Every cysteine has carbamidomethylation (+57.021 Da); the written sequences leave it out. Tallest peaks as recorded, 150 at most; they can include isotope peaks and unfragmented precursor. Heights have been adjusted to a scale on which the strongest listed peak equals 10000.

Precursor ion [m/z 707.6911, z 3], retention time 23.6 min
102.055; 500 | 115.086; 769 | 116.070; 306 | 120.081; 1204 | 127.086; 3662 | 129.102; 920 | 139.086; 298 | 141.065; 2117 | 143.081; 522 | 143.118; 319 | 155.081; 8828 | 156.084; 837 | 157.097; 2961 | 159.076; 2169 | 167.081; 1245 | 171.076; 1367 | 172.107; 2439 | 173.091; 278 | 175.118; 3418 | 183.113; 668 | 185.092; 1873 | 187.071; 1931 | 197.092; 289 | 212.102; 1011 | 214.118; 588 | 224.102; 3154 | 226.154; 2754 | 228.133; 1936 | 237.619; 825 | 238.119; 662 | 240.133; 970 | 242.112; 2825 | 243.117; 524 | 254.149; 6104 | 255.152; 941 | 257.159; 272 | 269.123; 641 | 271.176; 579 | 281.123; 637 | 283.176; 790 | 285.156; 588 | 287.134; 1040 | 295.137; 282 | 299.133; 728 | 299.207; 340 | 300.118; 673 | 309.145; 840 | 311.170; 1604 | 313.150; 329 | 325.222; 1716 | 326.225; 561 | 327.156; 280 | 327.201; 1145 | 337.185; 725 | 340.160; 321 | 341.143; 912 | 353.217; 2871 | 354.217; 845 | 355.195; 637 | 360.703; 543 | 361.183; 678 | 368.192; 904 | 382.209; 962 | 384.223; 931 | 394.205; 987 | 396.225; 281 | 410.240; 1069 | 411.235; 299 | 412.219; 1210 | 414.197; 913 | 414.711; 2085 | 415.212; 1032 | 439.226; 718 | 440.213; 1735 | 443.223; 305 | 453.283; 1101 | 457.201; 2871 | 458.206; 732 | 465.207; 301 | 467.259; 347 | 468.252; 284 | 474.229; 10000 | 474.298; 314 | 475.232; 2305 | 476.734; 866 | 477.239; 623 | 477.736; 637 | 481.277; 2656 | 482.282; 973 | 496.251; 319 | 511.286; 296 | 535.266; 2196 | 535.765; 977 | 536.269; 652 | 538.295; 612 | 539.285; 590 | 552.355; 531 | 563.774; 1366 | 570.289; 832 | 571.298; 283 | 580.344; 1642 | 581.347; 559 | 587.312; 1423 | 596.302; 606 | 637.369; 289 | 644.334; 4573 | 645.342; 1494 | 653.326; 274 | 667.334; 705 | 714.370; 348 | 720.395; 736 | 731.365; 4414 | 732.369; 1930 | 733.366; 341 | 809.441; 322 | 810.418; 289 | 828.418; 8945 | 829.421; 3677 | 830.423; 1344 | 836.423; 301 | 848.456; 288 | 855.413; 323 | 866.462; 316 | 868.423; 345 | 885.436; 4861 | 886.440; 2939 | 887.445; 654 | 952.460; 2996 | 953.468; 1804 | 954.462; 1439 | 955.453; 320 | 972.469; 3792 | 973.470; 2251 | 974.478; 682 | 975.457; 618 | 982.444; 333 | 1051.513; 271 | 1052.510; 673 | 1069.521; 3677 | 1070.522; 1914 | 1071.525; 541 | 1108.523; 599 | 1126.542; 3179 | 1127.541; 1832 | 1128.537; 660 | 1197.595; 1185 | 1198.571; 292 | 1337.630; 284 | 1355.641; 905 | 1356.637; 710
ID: GEPGVVGAVGTAGPSGPSGLP[+15.9949]GER
Estimated probability: 90%
Lower-ranked matches: nothing close
Elemental formula: C89H145N27O33; Precursor mass error: +0.8 ppm; Matched intensity: 75%; Source protein: Collagen alpha-2(I) chain (COL1A2, P08123); Location: 622-645; Organism: Homo sapiens
Labelled peaks: 102.055 -> imm. E, 127.086 -> internal PG-CO, 129.102 -> internal GV-CO, 143.081 -> internal P[+15.9949]G-CO, 155.081 -> internal PG, 156.084 -> internal PG M+1, 157.097 -> internal GV, 159.076 -> a2+, 167.081 -> internal PS-H2O, 171.076 -> internal P[+15.9949]G, 173.091 -> internal TA, 175.118 -> y1+, 185.092 -> internal PS, 187.071 -> b2+, 224.102 -> internal GPS-H2O, 228.133 -> internal VGA, 237.619 -> y4++, 242.112 -> internal GPS, 243.117 -> internal GPS M+1, 254.149 -> internal PGV, 255.152 -> internal PGV M+1, 285.156 -> y5-H2O++, 287.134 -> y2-NH3+, 299.133 -> internal GPSG, 300.118 -> internal P[+15.9949]GE, 313.150 -> a4+, 327.201 -> internal VVGA, 341.143 -> b4+, 353.217 -> internal PGVV, 354.217 -> internal PGVV M+1, 355.195 -> internal PSGL, 361.183 -> y3+, 410.240 -> internal PGVVG, 412.219 -> a5+, 414.711 -> y8++, 415.212 -> y8++ M+1, 440.213 -> b5+, 443.223 -> y9++, 457.201 -> y4-NH3+, 458.206 -> y4-NH3+ M+1, 474.229 -> y4+, 475.232 -> y4+ M+1, 481.277 -> internal PGVVGA, 482.282 -> internal PGVVGA M+1, 511.286 -> a6+, 535.266 -> y11++, 535.765 -> y11++ M+1, 536.269 -> y11++ M+2, 539.285 -> b6+, 563.774 -> y12++, 570.289 -> y5-NH3+, 587.312 -> y5+, 596.302 -> b7+, 644.334 -> y6+, 645.342 -> y6+ M+1, 667.334 -> b8+, 731.365 -> y7+, 732.369 -> y7+ M+1, 733.366 -> y7+ M+2, 828.418 -> y8+, 829.421 -> y8+ M+1, 830.423 -> y8+ M+2, 868.423 -> y9-NH3+, 885.436 -> y9+, 886.440 -> y9+ M+1, 887.445 -> y9+ M+2, 955.453 -> y10-NH3+, 972.469 -> y10+, 973.470 -> y10+ M+1, 974.478 -> y10+ M+2, 1051.513 -> y11-H2O+, 1069.521 -> y11+, 1070.522 -> y11+ M+1, 1071.525 -> y11+ M+2, 1108.523 -> y12-H2O+, 1126.542 -> y12+, 1127.541 -> y12+ M+1, 1128.537 -> y12+ M+2, 1197.595 -> y13+, 1337.630 -> y15-H2O+, 1355.641 -> y15+, 1356.637 -> y15+ M+1

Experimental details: The sample is from Homo sapiens. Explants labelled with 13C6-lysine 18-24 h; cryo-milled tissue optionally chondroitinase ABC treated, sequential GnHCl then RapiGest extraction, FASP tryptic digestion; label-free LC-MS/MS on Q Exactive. Conditions of this sample: material: normal palmar fascia explant tissue; clinical group: normal (carpal tunnel surgery control). Protease: trypsin. Run on Q Exactive.